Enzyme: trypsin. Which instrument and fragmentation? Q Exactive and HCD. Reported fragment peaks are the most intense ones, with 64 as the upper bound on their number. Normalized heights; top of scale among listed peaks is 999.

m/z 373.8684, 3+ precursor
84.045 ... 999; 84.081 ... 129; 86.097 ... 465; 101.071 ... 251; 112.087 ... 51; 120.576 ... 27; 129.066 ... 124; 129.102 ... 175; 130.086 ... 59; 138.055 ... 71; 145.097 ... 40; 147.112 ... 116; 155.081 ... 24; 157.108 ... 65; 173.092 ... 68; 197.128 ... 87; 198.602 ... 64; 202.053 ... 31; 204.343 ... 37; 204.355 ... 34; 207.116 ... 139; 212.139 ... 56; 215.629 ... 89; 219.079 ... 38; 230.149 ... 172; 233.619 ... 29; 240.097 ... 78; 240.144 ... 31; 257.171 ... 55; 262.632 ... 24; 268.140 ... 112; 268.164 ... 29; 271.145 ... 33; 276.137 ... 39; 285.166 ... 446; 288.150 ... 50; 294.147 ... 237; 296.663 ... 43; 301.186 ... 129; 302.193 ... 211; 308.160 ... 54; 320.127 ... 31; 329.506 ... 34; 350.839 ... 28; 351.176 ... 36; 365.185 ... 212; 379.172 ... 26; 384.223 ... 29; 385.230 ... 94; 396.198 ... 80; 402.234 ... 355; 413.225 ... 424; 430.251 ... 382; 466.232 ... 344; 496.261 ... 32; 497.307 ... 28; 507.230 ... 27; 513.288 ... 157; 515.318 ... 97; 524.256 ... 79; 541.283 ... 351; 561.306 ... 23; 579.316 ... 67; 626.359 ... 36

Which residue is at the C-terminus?
K, lysine.

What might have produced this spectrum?
1. RQQQLTAM[Oxidation]K - high

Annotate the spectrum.
84.045: imm Q-NH3; 84.081: imm K-NH3; 86.097: imm L/I; 101.071: imm Q; 112.087: imm R-NH3; 129.102: y1-H2O; 130.086: y1-NH3; 145.097: int(TA-CO); 147.112: y1; 155.081: int(TA-H2O); 173.092: int(TA); 198.602: b3-NH3++; 207.116: b3++; 219.079: int(AM[Oxidation]); 230.149: y2-CH4SO; 233.619: y4++; 257.171: a2; 262.632: b4-NH3++; 268.140: b2-NH3; 271.145: b4++; 276.137: y2-H2O; 285.166: b2; 294.147: y2; 301.186: y3-CH4SO; 320.127: int(TAM[Oxidation]); 365.185: y3; 385.230: a3; 396.198: b3-NH3; 402.234: y4-CH4SO; 413.225: b3; 466.232: y4; 513.288: a4; 515.318: y5-CH4SO; 524.256: b4-NH3; 541.283: b4; 561.306: y5-H2O; 579.316: y5

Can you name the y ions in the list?
y1, y2, y3, y4 and y5.

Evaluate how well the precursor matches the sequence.
The error is -2.9 ppm, given a calculated m/z of 373.8695.

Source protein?
Myosin-11 (Myh11, O08638), residues 809 to 817 (shared; other genes: 1).

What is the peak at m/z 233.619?
For m/z 233.619, the assignment is y4++: the last 4 residues (TAMK), charge 2+.